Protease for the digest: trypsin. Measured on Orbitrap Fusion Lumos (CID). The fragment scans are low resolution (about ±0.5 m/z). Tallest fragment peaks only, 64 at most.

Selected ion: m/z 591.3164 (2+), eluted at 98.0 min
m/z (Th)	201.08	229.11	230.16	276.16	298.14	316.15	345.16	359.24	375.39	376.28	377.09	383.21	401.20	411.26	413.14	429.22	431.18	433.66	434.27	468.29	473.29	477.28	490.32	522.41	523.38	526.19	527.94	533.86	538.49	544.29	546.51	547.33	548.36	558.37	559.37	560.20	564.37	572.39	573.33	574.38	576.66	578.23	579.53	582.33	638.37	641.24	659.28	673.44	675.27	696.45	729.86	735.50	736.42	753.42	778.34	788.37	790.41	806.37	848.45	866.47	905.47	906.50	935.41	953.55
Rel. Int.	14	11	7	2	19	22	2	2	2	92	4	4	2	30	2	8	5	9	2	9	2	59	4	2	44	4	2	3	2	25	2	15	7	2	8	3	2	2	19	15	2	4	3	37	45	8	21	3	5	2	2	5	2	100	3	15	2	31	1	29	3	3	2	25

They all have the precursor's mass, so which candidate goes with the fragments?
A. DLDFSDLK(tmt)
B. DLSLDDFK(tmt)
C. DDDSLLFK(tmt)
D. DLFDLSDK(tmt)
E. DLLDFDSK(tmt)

Best fit: B
Matched b and y ions: 7 for A, 15 for B, 7 for C, 7 for D and 7 for E.

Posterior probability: 0.99
Labelled peaks: 201.08: a2, 229.11: b2, 298.14: b3-H2O, 316.15: b3, 376.28: y1, 377.09: y1 13C, 401.20: a4, 411.26: b4-H2O, 429.22: b4, 433.66: y5++, 468.29: y6-H2O++, 477.28: y6++, 523.38: y2, 526.19: b5-H2O, 533.86: y7++, 544.29: b5, 582.33: precursor-H2O++, 638.37: y3, 641.24: b6-H2O, 659.28: b6, 735.50: y4-H2O, 753.42: y4, 778.34: a7, 788.37: b7-H2O, 806.37: b7, 866.47: y5, 953.55: y6